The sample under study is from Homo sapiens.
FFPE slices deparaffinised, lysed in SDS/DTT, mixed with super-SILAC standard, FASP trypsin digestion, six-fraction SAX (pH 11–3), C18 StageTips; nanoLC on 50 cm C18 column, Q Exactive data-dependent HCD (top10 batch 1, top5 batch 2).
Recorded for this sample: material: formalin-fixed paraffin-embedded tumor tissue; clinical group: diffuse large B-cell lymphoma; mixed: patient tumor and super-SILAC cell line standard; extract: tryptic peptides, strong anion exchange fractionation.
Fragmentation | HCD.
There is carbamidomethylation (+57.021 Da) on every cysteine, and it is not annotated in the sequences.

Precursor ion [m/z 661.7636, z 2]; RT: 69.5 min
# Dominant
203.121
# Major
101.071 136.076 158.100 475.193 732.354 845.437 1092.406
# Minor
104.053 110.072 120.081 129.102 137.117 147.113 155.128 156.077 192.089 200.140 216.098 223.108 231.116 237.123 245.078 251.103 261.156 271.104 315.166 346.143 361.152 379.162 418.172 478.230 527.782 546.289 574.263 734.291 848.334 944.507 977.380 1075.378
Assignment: MVDENCVGFDH (99%)
Calculated mass: 1321.5067 Da | Precursor mass error: +4.5 ppm | Species: Homo sapiens
Assignments: imm(M) = 104.053 | imm(H) = 110.072 | imm(F) = 120.081 | y1 = 156.077 | a2 = 203.121 | b2 = 231.116 | int DE = 245.078 | y2 = 271.104 | b3 = 346.143 | y3 = 418.172 | y5 = 574.263 | y6 = 734.291 | b7 = 848.334 | y8 = 977.380 | y9-NH3 = 1075.378 | y9 = 1092.406